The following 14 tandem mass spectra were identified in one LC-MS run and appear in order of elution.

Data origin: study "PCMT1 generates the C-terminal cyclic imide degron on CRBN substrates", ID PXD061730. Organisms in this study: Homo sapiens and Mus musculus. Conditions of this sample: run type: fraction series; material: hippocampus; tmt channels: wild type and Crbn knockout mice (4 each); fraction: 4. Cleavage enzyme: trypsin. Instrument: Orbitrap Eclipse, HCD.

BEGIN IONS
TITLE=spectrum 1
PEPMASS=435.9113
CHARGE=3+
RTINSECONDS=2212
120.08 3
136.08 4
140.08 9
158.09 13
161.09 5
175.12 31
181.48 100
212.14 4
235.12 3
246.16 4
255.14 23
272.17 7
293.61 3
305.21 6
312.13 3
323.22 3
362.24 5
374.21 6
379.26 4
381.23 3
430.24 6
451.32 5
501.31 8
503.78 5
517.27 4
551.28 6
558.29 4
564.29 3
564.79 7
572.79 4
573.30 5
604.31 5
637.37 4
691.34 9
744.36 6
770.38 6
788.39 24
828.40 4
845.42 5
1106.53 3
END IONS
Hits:
- (+304.21)-GRPSSSGTPR, confident
Calculated mass: 1304.7122 Da
Share of listed intensity explained: 40%
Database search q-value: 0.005
Measured neutral mass: 1304.712 Da
Assigned peaks: 175.12 = y1+ | 272.17 = y2+ | 430.24 = y4+ | 517.27 = y5+ | 604.31 = y6+ | 691.34 = y7+ | 788.39 = y8+ | 362.24 = b1+ | 158.09 = y1-NH3+ | 255.14 = y2-NH3+ | 770.38 = y8-H2O+ | 501.31 = b2-NH3+ | 305.21 = intact tag

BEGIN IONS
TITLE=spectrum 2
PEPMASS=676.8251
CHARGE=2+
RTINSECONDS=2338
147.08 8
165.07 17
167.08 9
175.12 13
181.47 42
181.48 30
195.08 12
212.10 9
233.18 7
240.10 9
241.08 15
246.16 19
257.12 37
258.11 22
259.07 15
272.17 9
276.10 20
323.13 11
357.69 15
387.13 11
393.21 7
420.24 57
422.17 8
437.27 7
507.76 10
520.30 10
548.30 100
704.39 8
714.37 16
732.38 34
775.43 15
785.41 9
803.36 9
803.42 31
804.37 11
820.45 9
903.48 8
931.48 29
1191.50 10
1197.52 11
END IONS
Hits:
- (+304.21)-DQPSAQM(+15.99)QQ, confident
Calculated mass: 1351.6363 Da
Share of listed intensity explained: 57%
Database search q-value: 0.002
Measured neutral mass: 1351.636 Da
Assigned peaks: 147.08 = y1+ | 422.17 = y3+ | 420.24 = b1+ | 548.30 = b2+ | 732.38 = b4+ | 803.42 = b5+ | 931.48 = b6+ | 257.12 = y2-H2O+ | 258.11 = y2-NH3+ | 714.37 = b4-H2O+ | 785.41 = b5-H2O+ | 520.30 = a2+ | 704.39 = a4+ | 775.43 = a5+ | 903.48 = a6+ | 276.10 = int QM(+15.99)

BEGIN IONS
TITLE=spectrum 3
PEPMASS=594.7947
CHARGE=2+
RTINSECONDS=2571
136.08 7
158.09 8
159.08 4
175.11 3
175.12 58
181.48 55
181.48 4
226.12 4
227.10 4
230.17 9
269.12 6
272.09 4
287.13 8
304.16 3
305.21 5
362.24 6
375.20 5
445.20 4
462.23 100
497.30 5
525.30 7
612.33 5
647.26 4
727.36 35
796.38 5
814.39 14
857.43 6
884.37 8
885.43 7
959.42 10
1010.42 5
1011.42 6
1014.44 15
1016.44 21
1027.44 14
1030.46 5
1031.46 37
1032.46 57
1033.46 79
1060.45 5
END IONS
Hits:
- (+304.21)-GYSDSAER, confident
Calculated mass: 1187.5743 Da
Share of listed intensity explained: 46%
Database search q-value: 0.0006
Measured neutral mass: 1187.575 Da
Assigned peaks: 175.12 = y1+ | 304.16 = y2+ | 375.20 = y3+ | 462.23 = y4+ | 362.24 = b1+ | 525.30 = b2+ | 612.33 = b3+ | 727.36 = b4+ | 814.39 = b5+ | 885.43 = b6+ | 158.09 = y1-NH3+ | 287.13 = y2-NH3+ | 445.20 = y4-NH3+ | 647.26 = y6-NH3+ | 796.38 = b5-H2O+ | 497.30 = a2+ | 857.43 = a6+ | 159.08 = int SA | 136.08 = Imm-Y | 305.21 = intact tag

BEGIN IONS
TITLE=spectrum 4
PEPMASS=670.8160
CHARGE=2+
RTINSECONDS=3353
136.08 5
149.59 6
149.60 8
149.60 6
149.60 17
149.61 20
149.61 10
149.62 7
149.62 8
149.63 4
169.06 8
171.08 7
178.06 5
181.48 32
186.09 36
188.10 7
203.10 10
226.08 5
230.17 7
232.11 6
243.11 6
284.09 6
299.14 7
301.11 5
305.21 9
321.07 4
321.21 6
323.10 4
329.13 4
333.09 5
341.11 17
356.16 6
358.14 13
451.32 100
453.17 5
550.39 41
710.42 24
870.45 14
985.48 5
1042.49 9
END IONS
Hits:
- (+42.01)-AGQGDC(+57.02)C(+57.02)VK(+304.21), confident
Calculated mass: 1339.6185 Da
Share of listed intensity explained: 59%
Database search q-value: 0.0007
Measured neutral mass: 1339.617 Da
Assigned peaks: 451.32 = y1+ | 550.39 = y2+ | 710.42 = y3+ | 870.45 = y4+ | 985.48 = y5+ | 1042.49 = y6+ | 171.08 = b2+ | 299.14 = b3+ | 356.16 = b4+ | 453.17 = b5-H2O+ | 186.09 = int GQ | 243.11 = int GQG | 301.11 = int QGD | 321.07 = int C(+57.02)C(+57.02) | 333.09 = int GDC(+57.02) | 358.14 = int GQGD | 305.21 = intact tag

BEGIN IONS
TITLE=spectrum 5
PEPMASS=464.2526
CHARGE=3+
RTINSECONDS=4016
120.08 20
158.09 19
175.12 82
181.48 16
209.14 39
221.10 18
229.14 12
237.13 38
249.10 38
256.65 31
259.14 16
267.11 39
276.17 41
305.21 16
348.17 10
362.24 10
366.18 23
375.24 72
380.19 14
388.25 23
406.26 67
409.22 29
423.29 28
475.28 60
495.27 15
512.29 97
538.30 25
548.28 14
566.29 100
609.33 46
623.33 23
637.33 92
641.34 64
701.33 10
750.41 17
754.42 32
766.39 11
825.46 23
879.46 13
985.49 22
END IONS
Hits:
- (+304.21)-TC(+57.02)ALEHVTR, confident
Calculated mass: 1389.7359 Da
Share of listed intensity explained: 83%
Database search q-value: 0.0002
Protein: Pleckstrin homology domain-containing family O member 2 (Plekho2, Q8K124)
Measured neutral mass: 1389.736 Da
Assigned peaks: 175.12 = y1+ | 276.17 = y2+ | 375.24 = y3+ | 512.29 = y4+ | 256.65 = y4++ | 641.34 = y5+ | 754.42 = y6+ | 825.46 = y7+ | 985.49 = y8+ | 406.26 = b1+ | 566.29 = b2+ | 637.33 = b3+ | 750.41 = b4+ | 879.46 = b5+ | 158.09 = y1-NH3+ | 259.14 = y2-NH3+ | 495.27 = y4-NH3+ | 623.33 = y5-H2O+ | 548.28 = b2-H2O+ | 538.30 = a2+ | 609.33 = a3+ | 209.14 = int HV-CO | 237.13 = int HV | 249.10 = int EH-H2O | 267.11 = int EH | 348.17 = int EHV-H2O | 366.18 = int EHV | 380.19 = int LEH | 305.21 = intact tag

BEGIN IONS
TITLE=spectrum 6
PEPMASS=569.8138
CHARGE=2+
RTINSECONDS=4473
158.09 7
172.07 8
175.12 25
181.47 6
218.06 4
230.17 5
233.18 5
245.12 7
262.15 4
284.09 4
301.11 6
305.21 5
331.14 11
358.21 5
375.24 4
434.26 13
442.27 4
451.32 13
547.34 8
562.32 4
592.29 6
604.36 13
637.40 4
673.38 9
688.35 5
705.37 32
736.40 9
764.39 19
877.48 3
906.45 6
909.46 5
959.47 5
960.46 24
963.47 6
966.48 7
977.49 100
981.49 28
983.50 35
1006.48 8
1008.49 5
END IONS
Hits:
- (+304.21)-ELGC(+57.02)LSR, confident
Calculated mass: 1137.6137 Da
Share of listed intensity explained: 37%
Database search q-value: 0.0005
Measured neutral mass: 1137.613 Da
Assigned peaks: 175.12 = y1+ | 262.15 = y2+ | 375.24 = y3+ | 592.29 = y5+ | 705.37 = y6+ | 434.26 = b1+ | 547.34 = b2+ | 604.36 = b3+ | 764.39 = b4+ | 877.48 = b5+ | 158.09 = y1-NH3+ | 245.12 = y2-NH3+ | 358.21 = y3-NH3+ | 688.35 = y6-NH3+ | 736.40 = a4+ | 331.14 = int LGC(+57.02) | 305.21 = intact tag

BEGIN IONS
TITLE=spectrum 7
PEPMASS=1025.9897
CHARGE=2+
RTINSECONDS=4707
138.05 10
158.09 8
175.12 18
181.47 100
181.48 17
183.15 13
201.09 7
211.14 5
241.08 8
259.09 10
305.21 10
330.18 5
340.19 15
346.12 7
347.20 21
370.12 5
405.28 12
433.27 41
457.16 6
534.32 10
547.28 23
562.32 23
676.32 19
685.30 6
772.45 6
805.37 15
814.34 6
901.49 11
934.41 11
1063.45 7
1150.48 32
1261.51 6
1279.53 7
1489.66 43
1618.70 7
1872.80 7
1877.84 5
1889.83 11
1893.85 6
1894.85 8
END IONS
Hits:
- (+304.21)-QEPIESEEEEAEATR, confident
Calculated mass: 2049.9663 Da
Share of listed intensity explained: 69%
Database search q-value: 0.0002
Protein: Histone deacetylase 4 (Hdac4, Q6NZM9)
Measured neutral mass: 2049.965 Da
Assigned peaks: 175.12 = y1+ | 347.20 = y3+ | 547.28 = y5+ | 676.32 = y6+ | 805.37 = y7+ | 934.41 = y8+ | 1063.45 = y9+ | 1150.48 = y10+ | 1279.53 = y11+ | 1489.66 = y13+ | 1618.70 = y14+ | 433.27 = b1+ | 562.32 = b2+ | 772.45 = b4+ | 901.49 = b5+ | 158.09 = y1-NH3+ | 330.18 = y3-NH3+ | 1261.51 = y11-H2O+ | 405.28 = a1+ | 534.32 = a2+ | 183.15 = int PI-CO | 201.09 = int EA | 211.14 = int PI | 241.08 = int EE-H2O | 259.09 = int EE | 340.19 = int EPI | 346.12 = int ESE | 685.30 = int PIESEE | 305.21 = intact tag

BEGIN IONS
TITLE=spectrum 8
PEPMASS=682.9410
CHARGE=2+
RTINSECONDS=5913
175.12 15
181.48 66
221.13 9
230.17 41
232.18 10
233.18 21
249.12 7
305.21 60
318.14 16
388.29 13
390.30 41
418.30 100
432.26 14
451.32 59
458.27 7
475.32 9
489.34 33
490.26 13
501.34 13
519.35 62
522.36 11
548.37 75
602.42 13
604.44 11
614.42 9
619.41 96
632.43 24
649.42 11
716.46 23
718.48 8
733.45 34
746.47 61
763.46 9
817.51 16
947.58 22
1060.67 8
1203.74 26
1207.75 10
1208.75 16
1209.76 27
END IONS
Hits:
- (+304.21)-LALNTPK(+304.21), confident
Calculated mass: 1363.8684 Da
Share of listed intensity explained: 41%
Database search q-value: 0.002
Measured neutral mass: 1363.867 Da
Assigned peaks: 451.32 = y1+ | 548.37 = y2+ | 649.42 = y3+ | 763.46 = y4+ | 947.58 = y6+ | 418.30 = b1+ | 489.34 = b2+ | 602.42 = b3+ | 716.46 = b4+ | 817.51 = b5+ | 390.30 = a1+ | 305.21 = intact tag

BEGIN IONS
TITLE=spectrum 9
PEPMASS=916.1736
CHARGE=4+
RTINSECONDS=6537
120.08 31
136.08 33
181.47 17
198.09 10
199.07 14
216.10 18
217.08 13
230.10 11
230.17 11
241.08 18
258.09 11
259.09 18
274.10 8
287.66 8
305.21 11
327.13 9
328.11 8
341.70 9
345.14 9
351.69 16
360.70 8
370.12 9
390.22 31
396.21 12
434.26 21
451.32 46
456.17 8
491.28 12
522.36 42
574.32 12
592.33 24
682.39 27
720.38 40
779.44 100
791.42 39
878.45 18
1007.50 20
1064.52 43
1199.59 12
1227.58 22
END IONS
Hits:
- (+304.21)-EGTQASEGYFSQSQEEEFAQSEEPC(+57.02)AK(+304.21), confident
Calculated mass: 3660.6659 Da
Share of listed intensity explained: 88%
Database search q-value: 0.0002
Protein: Drebrin (Dbn1, Q9QXS6)
Measured neutral mass: 3660.665 Da
Assigned peaks: 451.32 = y1+ | 522.36 = y2+ | 682.39 = y3+ | 341.70 = y3++ | 779.44 = y4+ | 390.22 = y4++ | 434.26 = b1+ | 491.28 = b2+ | 592.33 = b3+ | 720.38 = b4+ | 791.42 = b5+ | 878.45 = b6+ | 1007.50 = b7+ | 1064.52 = b8+ | 1227.58 = b9+ | 574.32 = b3-H2O+ | 1199.59 = a9+ | 198.09 = int SQ-H2O | 199.07 = int SE-H2O | 216.10 = int SQ | 217.08 = int SE | 230.10 = int PC(+57.02)-CO | 241.08 = int EE-H2O | 258.09 = int PC(+57.02) | 259.09 = int EE | 274.10 = int SEG | 327.13 = int SQE-H2O | 345.14 = int SQE | 120.08 = Imm-F | 136.08 = Imm-Y | 305.21 = intact tag

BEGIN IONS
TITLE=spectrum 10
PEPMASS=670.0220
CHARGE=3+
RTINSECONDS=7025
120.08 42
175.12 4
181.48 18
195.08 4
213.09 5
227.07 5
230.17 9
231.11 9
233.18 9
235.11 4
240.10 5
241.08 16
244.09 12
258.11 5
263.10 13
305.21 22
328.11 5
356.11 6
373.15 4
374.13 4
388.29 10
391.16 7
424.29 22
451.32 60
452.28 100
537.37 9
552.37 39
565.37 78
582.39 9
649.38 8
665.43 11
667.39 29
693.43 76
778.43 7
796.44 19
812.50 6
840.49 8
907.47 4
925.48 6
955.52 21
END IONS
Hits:
- (+304.21)-FIQFDQEEDTK(+304.21), confident
Calculated mass: 2007.0446 Da
Share of listed intensity explained: 84%
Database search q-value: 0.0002
Protein: Ufm1-specific protease 2 (Ufsp2, Q99K23)
Measured neutral mass: 2007.044 Da
Assigned peaks: 451.32 = y1+ | 552.37 = y2+ | 667.39 = y3+ | 796.44 = y4+ | 925.48 = y5+ | 452.28 = b1+ | 565.37 = b2+ | 693.43 = b3+ | 840.49 = b4+ | 955.52 = b5+ | 649.38 = y3-H2O+ | 778.43 = y4-H2O+ | 907.47 = y5-H2O+ | 424.29 = a1+ | 537.37 = a2+ | 665.43 = a3+ | 812.50 = a4+ | 235.11 = int FD-CO | 240.10 = int QE-H2O | 244.09 = int DQ | 258.11 = int QE | 263.10 = int FD | 391.16 = int QFD | 120.08 = Imm-F | 305.21 = intact tag

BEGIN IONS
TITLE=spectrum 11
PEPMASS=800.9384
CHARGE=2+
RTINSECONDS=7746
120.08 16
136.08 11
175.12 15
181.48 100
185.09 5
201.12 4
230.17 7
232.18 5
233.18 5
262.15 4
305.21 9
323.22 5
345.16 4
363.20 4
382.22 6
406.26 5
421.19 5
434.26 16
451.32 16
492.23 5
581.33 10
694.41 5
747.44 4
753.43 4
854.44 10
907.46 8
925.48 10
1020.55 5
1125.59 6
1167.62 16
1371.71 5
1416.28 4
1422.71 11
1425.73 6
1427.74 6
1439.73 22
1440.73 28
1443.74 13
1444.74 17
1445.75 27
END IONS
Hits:
- (+304.21)-EFIC(+57.02)ALSITSR, confident
Calculated mass: 1599.8615 Da
Share of listed intensity explained: 34%
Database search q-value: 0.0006
Measured neutral mass: 1599.862 Da
Assigned peaks: 175.12 = y1+ | 262.15 = y2+ | 363.20 = y3+ | 747.44 = y7+ | 907.46 = y8+ | 1020.55 = y9+ | 1167.62 = y10+ | 434.26 = b1+ | 581.33 = b2+ | 694.41 = b3+ | 854.44 = b4+ | 925.48 = b5+ | 1125.59 = b7+ | 406.26 = a1+ | 345.16 = int IC(+57.02)A | 421.19 = int FIC(+57.02) | 492.23 = int FIC(+57.02)A | 120.08 = Imm-F | 305.21 = intact tag

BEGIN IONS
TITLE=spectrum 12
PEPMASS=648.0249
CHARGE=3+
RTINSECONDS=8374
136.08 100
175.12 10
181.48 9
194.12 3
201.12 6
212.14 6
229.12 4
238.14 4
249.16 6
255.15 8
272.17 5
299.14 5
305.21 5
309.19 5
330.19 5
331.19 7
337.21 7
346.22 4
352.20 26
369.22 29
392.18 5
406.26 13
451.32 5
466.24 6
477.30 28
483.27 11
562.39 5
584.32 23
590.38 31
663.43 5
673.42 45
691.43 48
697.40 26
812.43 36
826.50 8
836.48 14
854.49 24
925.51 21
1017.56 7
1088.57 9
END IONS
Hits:
- (+304.21)-TALTYYLDITNPPR, confident
Calculated mass: 1941.0532 Da
Share of listed intensity explained: 90%
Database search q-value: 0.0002
Measured neutral mass: 1941.053 Da
Assigned peaks: 175.12 = y1+ | 272.17 = y2+ | 369.22 = y3+ | 483.27 = y4+ | 584.32 = y5+ | 697.40 = y6+ | 812.43 = y7+ | 925.51 = y8+ | 1088.57 = y9+ | 406.26 = b1+ | 477.30 = b2+ | 590.38 = b3+ | 691.43 = b4+ | 854.49 = b5+ | 1017.56 = b6+ | 255.15 = y2-NH3+ | 352.20 = y3-NH3+ | 466.24 = y4-NH3+ | 673.42 = b4-H2O+ | 836.48 = b5-H2O+ | 562.39 = a3+ | 663.43 = a4+ | 826.50 = a5+ | 201.12 = int LD-CO | 229.12 = int LD | 392.18 = int YLD | 136.08 = Imm-Y | 305.21 = intact tag

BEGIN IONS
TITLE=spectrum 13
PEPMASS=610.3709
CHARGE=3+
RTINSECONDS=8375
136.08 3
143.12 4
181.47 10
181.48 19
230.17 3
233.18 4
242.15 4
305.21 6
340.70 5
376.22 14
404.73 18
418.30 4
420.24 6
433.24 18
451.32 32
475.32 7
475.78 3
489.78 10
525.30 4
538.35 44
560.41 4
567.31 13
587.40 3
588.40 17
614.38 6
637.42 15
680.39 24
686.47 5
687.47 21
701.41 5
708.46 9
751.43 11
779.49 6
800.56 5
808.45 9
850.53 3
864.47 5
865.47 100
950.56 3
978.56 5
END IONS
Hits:
- (+304.21)-LGIVLQEASYK(+304.21), confident
Calculated mass: 1828.0955 Da
Share of listed intensity explained: 23%
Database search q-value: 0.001
Protein: Coronin-2A (Coro2a, Q8C0P5)
Measured neutral mass: 1828.091 Da
Assigned peaks: 451.32 = y1+ | 614.38 = y2+ | 701.41 = y3+ | 418.30 = b1+ | 475.32 = b2+ | 588.40 = b3+ | 687.47 = b4+ | 800.56 = b5+ | 560.41 = a3+ | 136.08 = Imm-Y | 305.21 = intact tag
Probably mixed in: (+304.21)-DFLAGGIAAAVSK(+304.21) (3+, m/z 610.03): 538.35 = y2+ | 567.31 = b2+ | 637.42 = y3+ | 680.39 = b3+ | 708.46 = y4+ | 751.43 = b4+ | 779.49 = y5+ | 808.45 = b5+ | 850.53 = y6+ | 865.47 = b6+ | 978.56 = b7+

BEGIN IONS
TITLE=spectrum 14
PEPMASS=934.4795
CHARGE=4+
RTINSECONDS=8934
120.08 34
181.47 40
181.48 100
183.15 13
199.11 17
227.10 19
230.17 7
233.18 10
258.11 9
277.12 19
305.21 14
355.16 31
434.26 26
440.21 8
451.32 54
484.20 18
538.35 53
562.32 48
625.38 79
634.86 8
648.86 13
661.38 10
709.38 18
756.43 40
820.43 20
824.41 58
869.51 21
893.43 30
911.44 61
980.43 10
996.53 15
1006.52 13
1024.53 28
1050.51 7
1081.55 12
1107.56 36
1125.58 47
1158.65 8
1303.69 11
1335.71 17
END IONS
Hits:
- (+304.21)-EQFDSLTPLPEQEGPTTGTVGTFELMSSK(+304.21), confident
Calculated mass: 3733.8894 Da
Share of listed intensity explained: 75%
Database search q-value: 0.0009
Protein: Rap guanine nucleotide exchange factor 4 (Rapgef4, Q9EQZ6)
Measured neutral mass: 3733.889 Da
Assigned peaks: 451.32 = y1+ | 538.35 = y2+ | 625.38 = y3+ | 756.43 = y4+ | 869.51 = y5+ | 1303.69 = y9+ | 434.26 = b1+ | 562.32 = b2+ | 709.38 = b3+ | 824.41 = b4+ | 911.44 = b5+ | 1024.53 = b6+ | 1125.58 = b7+ | 1335.71 = b9+ | 893.43 = b5-H2O+ | 1006.52 = b6-H2O+ | 1107.56 = b7-H2O+ | 996.53 = a6+ | 199.11 = int TP | 227.10 = int PE | 258.11 = int EQ | 277.12 = int FE | 355.16 = int PEQ | 484.20 = int PEQE | 120.08 = Imm-F | 305.21 = intact tag